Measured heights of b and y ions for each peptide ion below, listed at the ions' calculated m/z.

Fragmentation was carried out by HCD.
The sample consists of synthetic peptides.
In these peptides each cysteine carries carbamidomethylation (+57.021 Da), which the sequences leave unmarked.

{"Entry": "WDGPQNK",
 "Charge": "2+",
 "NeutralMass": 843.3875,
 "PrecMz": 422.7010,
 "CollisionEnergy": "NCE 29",
 "mz": [543.29, 658.32, 147.11, 261.16, 486.27, 302.11],
 "int": [1000, 846, 520, 353, 300, 83],
 "label": ["y5+", "y6+", "y1+", "y2+", "y4+", "b2+"]}

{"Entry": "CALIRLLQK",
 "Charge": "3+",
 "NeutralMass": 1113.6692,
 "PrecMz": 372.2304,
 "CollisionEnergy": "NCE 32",
 "mz": [147.11, 385.77, 442.31, 477.83, 232.08, 329.22, 770.52, 657.44, 614.34, 307.68, 345.16, 275.17, 727.43, 364.22, 501.34, 840.51, 388.26, 883.61],
 "int": [1000, 762, 676, 457, 313, 247, 245, 216, 176, 176, 159, 138, 131, 116, 108, 61, 52, 34],
 "label": ["y1+", "y6++", "y7++", "y8++", "b2+", "y5++", "y6+", "y5+", "b5+", "b5++", "b3+", "y2+", "b6+", "b6++", "y4+", "b7+", "y3+", "y7+"]}

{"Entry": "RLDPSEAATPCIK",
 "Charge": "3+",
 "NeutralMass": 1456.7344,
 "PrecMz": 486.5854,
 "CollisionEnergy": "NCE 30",
 "mz": [517.28, 698.35, 385.22, 769.38, 618.33, 569.30, 689.37, 147.11, 760.40, 482.27, 260.20, 840.42, 420.23, 259.14, 889.44, 285.16, 471.24, 309.67, 349.68, 941.47],
 "int": [1000, 946, 674, 395, 380, 379, 370, 259, 256, 241, 204, 188, 118, 108, 82, 63, 60, 40, 37, 31],
 "label": ["y4+", "b6+", "b3+", "b7+", "y5+", "b5+", "y6+", "y1+", "y7+", "b4+", "y2+", "b8+", "y3+", "y4++", "y8+", "b5++", "b9++", "y5++", "b6++", "b9+"]}

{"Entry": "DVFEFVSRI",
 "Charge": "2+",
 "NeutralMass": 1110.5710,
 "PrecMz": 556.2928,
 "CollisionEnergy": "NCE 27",
 "mz": [621.37, 897.48, 750.41, 215.10, 474.30, 375.24, 449.25, 362.17, 491.21, 288.20, 980.48, 638.28, 132.10, 311.19, 737.35, 375.71, 490.75],
 "int": [1000, 789, 603, 415, 343, 220, 197, 160, 118, 45, 33, 32, 27, 21, 13, 8, 5],
 "label": ["y5+", "y7+", "y6+", "b2+", "y4+", "y3+", "y7++", "b3+", "b4+", "y2+", "b8+", "b5+", "y1+", "y5++", "b6+", "y6++", "b8++"]}

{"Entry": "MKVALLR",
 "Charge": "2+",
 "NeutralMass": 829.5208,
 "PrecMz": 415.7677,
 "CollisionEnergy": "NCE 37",
 "mz": [571.39, 472.32, 175.12, 699.49, 260.14, 401.29, 359.21, 288.20, 350.25, 430.25],
 "int": [1000, 563, 320, 156, 83, 82, 73, 54, 28, 3],
 "label": ["y5+", "y4+", "y1+", "y6+", "b2+", "y3+", "b3+", "y2+", "y6++", "b4+"]}

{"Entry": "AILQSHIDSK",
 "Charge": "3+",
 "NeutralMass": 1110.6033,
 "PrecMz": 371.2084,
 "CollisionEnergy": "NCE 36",
 "mz": [234.14, 349.17, 147.11, 462.26, 686.35, 185.13, 599.31, 300.16, 814.41, 343.68, 927.49],
 "int": [1000, 339, 337, 271, 243, 188, 133, 36, 29, 14, 7],
 "label": ["y2+", "y3+", "y1+", "y4+", "y6+", "b2+", "y5+", "y5++", "y7+", "y6++", "y8+"]}

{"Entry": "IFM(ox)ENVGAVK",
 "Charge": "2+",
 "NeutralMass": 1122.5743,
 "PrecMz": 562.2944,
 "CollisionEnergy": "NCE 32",
 "mz": [863.43, 716.39, 505.75, 1010.50, 374.24, 261.16, 587.35, 147.11, 432.22, 294.18, 246.18, 473.31, 317.22, 408.20, 537.24, 651.28, 878.41, 750.35],
 "int": [1000, 765, 629, 361, 319, 299, 265, 263, 168, 164, 131, 124, 78, 76, 34, 20, 18, 13],
 "label": ["y8+", "y7+", "y9++", "y9+", "y4+", "b2+", "y6+", "y1+", "y8++", "y6++", "y2+", "y5+", "y3+", "b3+", "b4+", "b5+", "b8+", "b6+"]}

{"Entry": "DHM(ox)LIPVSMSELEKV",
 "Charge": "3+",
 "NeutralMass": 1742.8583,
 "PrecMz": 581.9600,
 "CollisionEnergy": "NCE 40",
 "mz": [513.21, 400.13, 626.30, 253.09, 246.18, 118.09, 704.38, 922.46, 375.22, 488.31, 362.18, 835.42, 617.35, 822.42, 1021.52, 511.27, 1118.58, 313.65, 418.22],
 "int": [1000, 769, 692, 310, 306, 266, 166, 158, 117, 92, 76, 54, 48, 29, 28, 26, 26, 24, 16],
 "label": ["b4+", "b3+", "b5+", "b2+", "y2+", "y1+", "y6+", "y8+", "y3+", "y4+", "b6++", "y7+", "y5+", "b7+", "y9+", "y9++", "y10+", "b5++", "y7++"]}

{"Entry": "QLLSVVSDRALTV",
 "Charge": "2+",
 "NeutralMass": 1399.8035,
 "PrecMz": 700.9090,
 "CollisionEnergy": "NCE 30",
 "mz": [860.48, 1046.58, 1159.67, 761.42, 242.15, 355.23, 959.55, 219.13, 674.38, 559.36, 1182.68, 442.27, 642.37, 535.30, 842.46, 541.33, 118.09, 1069.60, 1272.75, 640.40, 591.85, 499.79, 998.56, 332.22],
 "int": [1000, 835, 707, 667, 647, 414, 335, 300, 123, 119, 113, 84, 80, 56, 45, 44, 37, 31, 31, 21, 19, 18, 16, 11],
 "label": ["y8+", "y10+", "y11+", "y7+", "b2+", "b3+", "y9+", "y2+", "y6+", "y5+", "b11+", "b4+", "b12++", "b10++", "b8+", "b5+", "y1+", "b10+", "y12+", "b6+", "b11++", "b9++", "b9+", "y3+"]}

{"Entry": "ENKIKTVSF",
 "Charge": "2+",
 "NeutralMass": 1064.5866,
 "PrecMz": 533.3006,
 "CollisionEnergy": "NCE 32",
 "mz": [253.12, 166.09, 581.33, 694.41, 822.51, 468.78, 485.27, 813.48, 411.76, 900.51, 450.76, 244.09, 372.19, 714.41, 453.23, 352.19, 613.37],
 "int": [1000, 656, 334, 323, 224, 140, 134, 97, 96, 84, 68, 57, 45, 43, 43, 37, 28],
 "label": ["y2+", "y1+", "y5+", "y6+", "y7+", "y8++", "b4+", "b7+", "y7++", "b8+", "b8++", "b2+", "b3+", "b6+", "y4+", "y3+", "b5+"]}